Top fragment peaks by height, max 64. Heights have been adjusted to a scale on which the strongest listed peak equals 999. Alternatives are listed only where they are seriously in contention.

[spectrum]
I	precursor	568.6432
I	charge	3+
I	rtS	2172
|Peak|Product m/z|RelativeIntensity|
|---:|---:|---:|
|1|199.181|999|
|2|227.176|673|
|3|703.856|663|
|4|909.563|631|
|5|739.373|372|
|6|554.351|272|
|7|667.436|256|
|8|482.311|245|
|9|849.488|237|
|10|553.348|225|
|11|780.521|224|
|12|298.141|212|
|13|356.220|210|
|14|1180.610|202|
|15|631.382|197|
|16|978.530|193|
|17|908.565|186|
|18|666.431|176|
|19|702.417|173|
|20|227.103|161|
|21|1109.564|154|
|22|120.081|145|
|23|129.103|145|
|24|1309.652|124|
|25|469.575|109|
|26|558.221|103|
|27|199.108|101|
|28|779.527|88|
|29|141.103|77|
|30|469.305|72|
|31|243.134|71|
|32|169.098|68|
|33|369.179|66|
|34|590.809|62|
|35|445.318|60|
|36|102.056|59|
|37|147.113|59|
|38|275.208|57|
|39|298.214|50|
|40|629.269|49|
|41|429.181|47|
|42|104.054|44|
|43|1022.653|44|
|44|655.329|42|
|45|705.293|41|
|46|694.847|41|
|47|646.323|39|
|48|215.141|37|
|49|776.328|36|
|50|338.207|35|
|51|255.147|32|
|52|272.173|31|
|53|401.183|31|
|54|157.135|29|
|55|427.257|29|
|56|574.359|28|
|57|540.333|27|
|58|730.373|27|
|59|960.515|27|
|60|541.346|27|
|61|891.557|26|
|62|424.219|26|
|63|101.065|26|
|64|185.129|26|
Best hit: LLAPEAMEFAGEGLKK
Match confidence: 0.99
Elemental formula: C77H126N18O23S | Calculated mass: 1702.8964 Da | Intensity explained: 66% | Backbone bonds with an ion: 13 of 15 | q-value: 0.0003 | Protein match: Carbon monoxide dehydrogenase (SAMN02745219_00985, A0A1M6DNM0) | Termini: one end was not made by the enzyme | Residues whose order the peaks leave open: G13-L14
Ions assigned: 147.113 y1, 275.208 y2, 445.318 y4, 574.359 y5, 631.382 y6, 702.417 y7, 849.488 y8, 978.530 y9, 1109.564 y10, 1180.610 y11, 590.809 y11²⁺, 1309.652 y12, 655.329 y12²⁺, 703.856 y13²⁺, 469.575 y13³⁺, 739.373 y14²⁺, 227.176 b2, 298.214 b3, 129.103 y1-H2O, 960.515 y9-H2O, 646.323 y12-H2O²⁺, 694.847 y13-H2O²⁺, 730.373 y14-H2O²⁺, 199.181 a2, 141.103 internal AP-CO, 157.135 internal LA-CO, 169.098 internal AP, 185.129 internal LA, 199.108 internal PE-CO, 227.103 internal PE, 298.141 internal APE, 369.179 internal APEA, 429.181 internal PEAM, 558.221 internal PEAME, 705.293 internal PEAMEF, 102.056 immonium E, 104.054 immonium M, 120.081 immonium F

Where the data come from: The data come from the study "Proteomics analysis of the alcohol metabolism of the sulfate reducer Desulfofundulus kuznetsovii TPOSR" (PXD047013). Species: Desulfofundulus sp. TPOSR. Digestion was done with trypsin. The instrument in this experiment was Orbitrap Exploris 480; ions were fragmented by HCD.